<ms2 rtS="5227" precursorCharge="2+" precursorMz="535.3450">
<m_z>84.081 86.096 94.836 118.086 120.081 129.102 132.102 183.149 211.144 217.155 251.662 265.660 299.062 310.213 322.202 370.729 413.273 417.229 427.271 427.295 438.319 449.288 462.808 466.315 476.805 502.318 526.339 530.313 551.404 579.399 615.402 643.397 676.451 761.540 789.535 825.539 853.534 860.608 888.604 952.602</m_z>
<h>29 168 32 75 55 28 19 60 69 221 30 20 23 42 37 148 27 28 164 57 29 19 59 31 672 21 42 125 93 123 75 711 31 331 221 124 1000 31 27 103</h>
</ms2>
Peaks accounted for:
118.086 y1 +V
217.155 y2 +V
427.295 y4 +PL
417.229 b3 +RM[+15.9949]I
530.313 b4 +I
265.660 b4²⁺
643.397 b5 +L
322.202 b5²⁺
370.729 b6²⁺ +P
853.534 b7 +L
427.271 b7²⁺
952.602 b8 +V
476.805 b8²⁺
466.315 b4-CH4SO
579.399 b5-CH4SO
676.451 b6-CH4SO
789.535 b7-CH4SO
888.604 b8-CH4SO
502.318 a4
615.402 a5
825.539 a7
526.339 precursor-H2O²⁺
183.149 internal-LP-CO
211.144 internal-LP
310.213 internal-PLV
86.096 immonium L/I
Peptide call: RM[+15.9949]IILPLVV - firm
Modified residues: oxidation on M2 | Elemental formula: C50H92N12O11S | Precursor mass error: +2.4 ppm | Matched intensity: 85% | Backbone bonds with an ion: 6 of 8 | Measured neutral mass: 1068.675 Da

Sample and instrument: The analysed material came from Homo sapiens. Conditions of this sample: run type: fraction series; strain: SK-N-MC expressing HLA-A*02:01; material: cells; health: Ewing sarcoma; treatment: interferon gamma; dose: 100 IU/mL; time: 24 h; extract: HLA class I peptides (bb7.2 immunoprecipitation); fraction: 5. The peptides were not produced by a protease digestion step. The instrument in this experiment was Orbitrap Fusion; ions were fragmented by HCD.